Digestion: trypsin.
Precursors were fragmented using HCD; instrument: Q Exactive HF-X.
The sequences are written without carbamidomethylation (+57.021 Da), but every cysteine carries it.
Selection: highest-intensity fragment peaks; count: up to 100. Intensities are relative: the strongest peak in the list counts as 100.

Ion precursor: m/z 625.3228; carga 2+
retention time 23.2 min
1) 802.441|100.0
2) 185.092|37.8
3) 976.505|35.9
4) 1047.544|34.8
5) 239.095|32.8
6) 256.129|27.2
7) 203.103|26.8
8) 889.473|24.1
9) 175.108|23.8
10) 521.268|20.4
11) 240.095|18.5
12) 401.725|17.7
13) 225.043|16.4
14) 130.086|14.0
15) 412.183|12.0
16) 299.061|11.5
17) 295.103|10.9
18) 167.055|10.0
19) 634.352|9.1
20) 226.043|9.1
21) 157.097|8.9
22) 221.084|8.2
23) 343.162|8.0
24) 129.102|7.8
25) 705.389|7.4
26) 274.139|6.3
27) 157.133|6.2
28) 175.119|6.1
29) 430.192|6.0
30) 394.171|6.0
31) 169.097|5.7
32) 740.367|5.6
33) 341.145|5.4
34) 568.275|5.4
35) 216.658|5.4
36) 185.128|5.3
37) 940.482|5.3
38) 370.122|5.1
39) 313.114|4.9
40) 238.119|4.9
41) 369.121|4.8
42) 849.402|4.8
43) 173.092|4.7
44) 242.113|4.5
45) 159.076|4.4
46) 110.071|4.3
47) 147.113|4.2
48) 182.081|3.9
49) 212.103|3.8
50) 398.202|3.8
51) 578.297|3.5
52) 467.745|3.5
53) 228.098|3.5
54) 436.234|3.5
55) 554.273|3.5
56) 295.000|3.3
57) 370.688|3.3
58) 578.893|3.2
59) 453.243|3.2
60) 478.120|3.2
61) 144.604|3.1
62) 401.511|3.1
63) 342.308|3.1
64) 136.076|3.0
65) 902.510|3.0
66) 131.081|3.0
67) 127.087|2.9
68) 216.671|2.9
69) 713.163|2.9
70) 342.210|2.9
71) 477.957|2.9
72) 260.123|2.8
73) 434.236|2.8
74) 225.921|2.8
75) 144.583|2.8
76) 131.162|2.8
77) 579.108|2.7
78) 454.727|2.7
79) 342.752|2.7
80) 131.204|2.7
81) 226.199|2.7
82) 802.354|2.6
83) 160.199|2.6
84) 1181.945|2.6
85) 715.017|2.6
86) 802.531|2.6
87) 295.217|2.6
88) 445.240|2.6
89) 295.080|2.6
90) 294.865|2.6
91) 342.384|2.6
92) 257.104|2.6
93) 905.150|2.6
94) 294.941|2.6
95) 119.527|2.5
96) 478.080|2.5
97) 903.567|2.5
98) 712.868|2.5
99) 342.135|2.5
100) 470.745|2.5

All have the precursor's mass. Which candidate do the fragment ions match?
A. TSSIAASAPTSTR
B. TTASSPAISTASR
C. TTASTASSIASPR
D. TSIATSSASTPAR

It is B, TTASSPAISTASR. Matched b and y ion counts: 1 for A, 13 for B, 7 for C and 1 for D.

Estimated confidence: near certain
Ion assignments: 131.08: int. AS-CO; 157.13: int. AI-CO; 159.08: int. AS; 169.10: int. PA; 173.09: int. TA; 175.11: a2; 175.12: y1; 185.09: b2-H2O; 185.13: int. AI; 203.10: b2; 242.11: int. TAS-H2O; 256.13: b3-H2O; 260.12: int. TAS; 274.14: b3; 343.16: b4-H2O; 401.73: y8++; 430.19: b5-H2O; 434.24: y4; 436.23: y9-H2O++; 445.24: y9++; 521.27: y5; 634.35: y6; 705.39: y7; 802.44: y8; 889.47: y9; 976.51: y10; 1047.54: y11